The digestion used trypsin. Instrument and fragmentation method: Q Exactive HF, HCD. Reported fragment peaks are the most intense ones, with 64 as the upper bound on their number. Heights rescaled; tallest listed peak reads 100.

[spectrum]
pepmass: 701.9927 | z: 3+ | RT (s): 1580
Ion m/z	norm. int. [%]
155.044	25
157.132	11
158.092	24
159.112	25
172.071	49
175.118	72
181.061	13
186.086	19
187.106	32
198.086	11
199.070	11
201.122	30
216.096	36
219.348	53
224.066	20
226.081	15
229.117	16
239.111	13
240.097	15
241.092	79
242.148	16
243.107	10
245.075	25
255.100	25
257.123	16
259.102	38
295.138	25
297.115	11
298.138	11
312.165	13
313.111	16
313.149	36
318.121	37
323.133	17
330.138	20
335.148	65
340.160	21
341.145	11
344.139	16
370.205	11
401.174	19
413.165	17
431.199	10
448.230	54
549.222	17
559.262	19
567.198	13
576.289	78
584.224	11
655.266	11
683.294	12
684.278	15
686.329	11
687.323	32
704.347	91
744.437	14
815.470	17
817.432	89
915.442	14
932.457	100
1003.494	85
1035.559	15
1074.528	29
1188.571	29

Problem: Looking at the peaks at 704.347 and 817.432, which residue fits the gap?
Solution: They sit 113.085 apart, and that matches leucine or isoleucine (L/I) (residue mass 113.084).

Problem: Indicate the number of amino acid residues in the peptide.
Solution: Number of residues: 19.

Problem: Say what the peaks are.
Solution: b2-NH3 at 155.044 | y1-NH3 at 158.092 | internal-SV-CO at 159.112 | b2 at 172.071 | y1 at 175.118 | internal-NA at 186.086 | internal-SV at 187.106 | internal-SQ-H2O at 198.086 | internal-VE-CO at 201.122 | internal-SQ at 216.096 | internal-VE at 229.117 | b3-H2O at 241.092 | internal-LQ at 242.148 | internal-QN at 243.107 | internal-ED at 245.075 | internal-QQ at 257.123 | b3 at 259.102 | y2-NH3 at 318.121 | internal-SQN at 330.138 | y2 at 335.148 | b4-H2O at 340.160 | b4-NH3 at 341.145 | internal-LQQ at 370.205 | internal-SQNA at 401.174 | y3 at 448.230 | y4-NH3 at 559.262 | y4 at 576.289 | b6-H2O at 584.224 | b7-H2O at 683.294 | b7-NH3 at 684.278 | y5-NH3 at 687.323 | y5 at 704.347 | y6 at 817.432 | y7 at 932.457 | y8 at 1003.494 | y9 at 1074.528 | y10 at 1188.571

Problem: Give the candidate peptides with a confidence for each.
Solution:
1) GNSVEDVSQNAADLQQIC(cam)R | confident

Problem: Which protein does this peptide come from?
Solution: Large ribosomal subunit protein uL6A (RPL9A, P05738), residues 148 to 166 (not unique: other genes encoding it, 1).

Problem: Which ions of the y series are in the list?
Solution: y1, y2, y3, y4, y5, y6, y7, y8, y9 and y10.

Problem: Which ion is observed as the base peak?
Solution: The identity of the m/z 932.457 peak is y7: the last 7 residues (DLQQICR), charge 1+.